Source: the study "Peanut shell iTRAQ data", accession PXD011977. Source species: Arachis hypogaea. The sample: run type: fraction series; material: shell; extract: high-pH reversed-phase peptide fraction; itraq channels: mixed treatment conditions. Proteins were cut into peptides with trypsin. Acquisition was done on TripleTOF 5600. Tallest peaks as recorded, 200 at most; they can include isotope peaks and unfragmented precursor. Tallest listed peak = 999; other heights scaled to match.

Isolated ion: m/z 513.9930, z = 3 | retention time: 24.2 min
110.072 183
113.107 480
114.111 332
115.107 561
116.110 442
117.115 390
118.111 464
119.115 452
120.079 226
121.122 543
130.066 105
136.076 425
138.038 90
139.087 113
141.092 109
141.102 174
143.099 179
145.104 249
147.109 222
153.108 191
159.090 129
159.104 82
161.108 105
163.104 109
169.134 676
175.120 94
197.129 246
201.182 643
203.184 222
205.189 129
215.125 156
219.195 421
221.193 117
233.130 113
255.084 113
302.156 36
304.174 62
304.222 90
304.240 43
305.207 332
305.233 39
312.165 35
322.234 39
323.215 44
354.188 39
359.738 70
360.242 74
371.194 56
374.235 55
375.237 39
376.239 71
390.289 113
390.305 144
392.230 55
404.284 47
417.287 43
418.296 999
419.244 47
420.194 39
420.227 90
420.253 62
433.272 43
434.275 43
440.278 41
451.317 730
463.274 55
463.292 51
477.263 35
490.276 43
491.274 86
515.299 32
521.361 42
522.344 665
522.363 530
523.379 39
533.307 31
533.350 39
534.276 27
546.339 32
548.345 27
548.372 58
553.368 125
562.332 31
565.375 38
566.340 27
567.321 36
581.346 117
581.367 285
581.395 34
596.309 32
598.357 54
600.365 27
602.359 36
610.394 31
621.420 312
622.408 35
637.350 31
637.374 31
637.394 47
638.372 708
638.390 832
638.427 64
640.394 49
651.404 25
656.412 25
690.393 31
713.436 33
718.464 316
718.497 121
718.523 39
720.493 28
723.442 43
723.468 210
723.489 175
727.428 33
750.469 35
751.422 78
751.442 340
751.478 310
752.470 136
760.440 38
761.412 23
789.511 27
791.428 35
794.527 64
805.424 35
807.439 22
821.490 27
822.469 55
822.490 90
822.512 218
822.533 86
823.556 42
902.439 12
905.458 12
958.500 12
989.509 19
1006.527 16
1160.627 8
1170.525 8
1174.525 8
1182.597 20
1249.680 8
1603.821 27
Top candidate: [+304.2054]-LYGLAPVAK[+304.2054], probability 0.99
Mods: an iTRAQ 8-plex tag on the N-terminus and an iTRAQ 8-plex tag on K9
Chemical formula: C59[13C]14H122N16[15N]2O17
Monoisotopic mass: 1538.9646 Da
Matched intensity: 44%
Residues the ladder does not order: none
Identified fragments: {"113.107": "tag reporter", "114.111": "tag reporter", "115.107": "tag reporter", "116.110": "tag reporter", "117.115": "tag reporter", "118.111": "tag reporter", "119.115": "tag reporter", "121.122": "tag reporter", "136.076": "immonium Y", "359.738": "y4(2+)", "390.305": "a1", "418.296": "b1", "451.317": "y1", "522.363": "y2", "553.368": "a2", "581.367": "b2", "610.394": "a3", "621.420": "y3", "638.390": "b3", "718.464": "y4", "751.478": "b4", "789.511": "y5", "822.512": "b5"}